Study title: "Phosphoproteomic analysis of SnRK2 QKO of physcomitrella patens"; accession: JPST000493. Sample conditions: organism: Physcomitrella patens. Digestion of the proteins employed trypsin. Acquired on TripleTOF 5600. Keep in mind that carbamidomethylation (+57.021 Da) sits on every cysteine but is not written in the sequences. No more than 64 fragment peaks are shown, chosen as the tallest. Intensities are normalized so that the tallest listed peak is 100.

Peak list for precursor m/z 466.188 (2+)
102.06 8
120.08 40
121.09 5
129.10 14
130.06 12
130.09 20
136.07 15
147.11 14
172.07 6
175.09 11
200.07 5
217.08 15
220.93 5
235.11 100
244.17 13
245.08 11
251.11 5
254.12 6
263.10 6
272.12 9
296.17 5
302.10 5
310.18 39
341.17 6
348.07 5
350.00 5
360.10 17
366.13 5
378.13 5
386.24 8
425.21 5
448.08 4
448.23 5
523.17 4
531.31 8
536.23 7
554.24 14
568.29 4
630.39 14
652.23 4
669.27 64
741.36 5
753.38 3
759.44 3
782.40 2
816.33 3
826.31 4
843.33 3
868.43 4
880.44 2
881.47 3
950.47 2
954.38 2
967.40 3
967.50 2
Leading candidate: DFDEDYK [firm]
PTMs: none
Molecular formula: C41H54N8O17
Calculated mass: 930.3607 Da
Intensity explained: 62%
Bonds covered: 6 of 6
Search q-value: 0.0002
Precursor neutral mass: 930.361 Da
Termini: one end was not made by the enzyme
Residues whose order the peaks leave open: none
Marked peaks:
102.06 8 ?
120.08 40 immonium F
121.09 5 ?
129.10 14 y1-H2O
130.06 12 ?
130.09 20 y1-NH3
136.07 15 immonium Y
147.11 14 y1
172.07 6 ?
175.09 11 ?
200.07 5 ?
217.08 15 ?
220.93 5 ?
235.11 100 a2
244.17 13 ?
245.08 11 ?
251.11 5 ?
254.12 6 ?
263.10 6 b2
272.12 9 ?
296.17 5 ?
302.10 5 ?
310.18 39 y2
341.17 6 ?
348.07 5 ?
350.00 5 ?
360.10 17 internal-DED
366.13 5 ?
378.13 5 b3
386.24 8 ?
425.21 5 y3
448.08 4 ?
448.23 5 ?
523.17 4 internal-DEDY
531.31 8 ?
536.23 7 y4-H2O
554.24 14 y4
568.29 4 ?
630.39 14 ?
652.23 4 ?
669.27 64 y5
741.36 5 ?
753.38 3 ?
759.44 3 ?
782.40 2 ?
816.33 3 y6
826.31 4 ?
843.33 3 ?
868.43 4 ?
880.44 2 ?
881.47 3 ?
950.47 2 ?
954.38 2 ?
967.40 3 ?
967.50 2 ?